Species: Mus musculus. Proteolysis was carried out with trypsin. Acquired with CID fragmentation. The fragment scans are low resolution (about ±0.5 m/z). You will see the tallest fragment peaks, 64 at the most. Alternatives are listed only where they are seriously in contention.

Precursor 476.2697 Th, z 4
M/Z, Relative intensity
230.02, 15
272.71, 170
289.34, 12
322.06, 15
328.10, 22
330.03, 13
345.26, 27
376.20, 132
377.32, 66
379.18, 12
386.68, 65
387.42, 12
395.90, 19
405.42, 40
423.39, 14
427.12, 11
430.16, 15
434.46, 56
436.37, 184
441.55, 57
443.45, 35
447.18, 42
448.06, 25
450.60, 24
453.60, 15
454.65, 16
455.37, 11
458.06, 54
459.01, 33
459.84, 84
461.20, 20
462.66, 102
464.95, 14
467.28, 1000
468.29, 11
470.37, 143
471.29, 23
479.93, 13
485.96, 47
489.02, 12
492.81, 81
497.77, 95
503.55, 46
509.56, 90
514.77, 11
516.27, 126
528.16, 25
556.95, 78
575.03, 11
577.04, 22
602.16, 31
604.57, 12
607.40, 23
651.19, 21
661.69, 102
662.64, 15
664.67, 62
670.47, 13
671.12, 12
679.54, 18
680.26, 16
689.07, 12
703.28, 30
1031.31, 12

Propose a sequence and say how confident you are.
[+229.1629]-ATSISTQLPDDPAK[+229.1629]
How sure: confident, 99%

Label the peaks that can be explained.
ion	m/z
y1	376.20
y2	447.18
y3(2+)	272.71
y6(2+)	436.37
y7(2+)	492.81
y8(2+)	556.95
y9(2+)	607.40
y10(2+)	651.19
b7(2+)	459.84
b8(2+)	516.27
a3	461.20

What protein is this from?
Dynactin subunit 4 (Dctn4, Q8CBY8), residues 87 to 100.

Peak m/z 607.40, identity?
It is y9(2+) at m/z 607.40: the last 9 residues (TQLPDDPAK), charge 2+.

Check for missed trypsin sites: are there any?
No missed sites.